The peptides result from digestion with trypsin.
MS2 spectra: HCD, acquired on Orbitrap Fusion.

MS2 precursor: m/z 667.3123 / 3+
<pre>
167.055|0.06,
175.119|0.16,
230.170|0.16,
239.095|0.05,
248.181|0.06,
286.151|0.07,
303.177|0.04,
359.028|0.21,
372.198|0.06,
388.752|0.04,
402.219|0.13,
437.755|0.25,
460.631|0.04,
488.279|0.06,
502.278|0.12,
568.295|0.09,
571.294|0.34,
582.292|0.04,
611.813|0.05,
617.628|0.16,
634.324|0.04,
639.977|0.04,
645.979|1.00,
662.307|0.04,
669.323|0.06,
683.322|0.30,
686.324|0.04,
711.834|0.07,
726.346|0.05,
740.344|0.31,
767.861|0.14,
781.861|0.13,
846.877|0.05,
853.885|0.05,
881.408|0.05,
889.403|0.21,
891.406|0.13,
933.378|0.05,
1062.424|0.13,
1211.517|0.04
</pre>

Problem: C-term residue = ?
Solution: Arginine, R.

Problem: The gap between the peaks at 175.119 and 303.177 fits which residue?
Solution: The separation is 128.058, consistent with glutamine (Q) at residue mass 128.059.

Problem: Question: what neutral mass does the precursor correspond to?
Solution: By the relation M = (m/z − 1.00728) × 3, M is 1998.915 Da.

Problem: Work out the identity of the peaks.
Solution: 175.12 y1, 303.18 y2, 402.22 b2, 437.76 b4++, 502.28 b5++, 582.29 b6++, 683.32 b8++, 711.83 b9++, 740.34 b10++, 286.15 y2-NH3, 571.29 y6-CH4SO, 686.32 y7-CH4SO, 933.38 y9-CH4SO, 1062.42 y10-CH4SO, 645.98 precursor-CH4SO+++, 230.17 tag ion

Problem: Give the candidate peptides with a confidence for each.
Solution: (tmt)-GDK(tmt)DEC(cam)SDGGM(ox)AQR, probability 99%

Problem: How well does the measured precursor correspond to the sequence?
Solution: Calculated m/z: 667.3120; error: +0.5 ppm.

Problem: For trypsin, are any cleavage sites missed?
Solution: Yes, 1; the enzyme did not cut after K3.

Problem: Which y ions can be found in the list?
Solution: y1 and y2.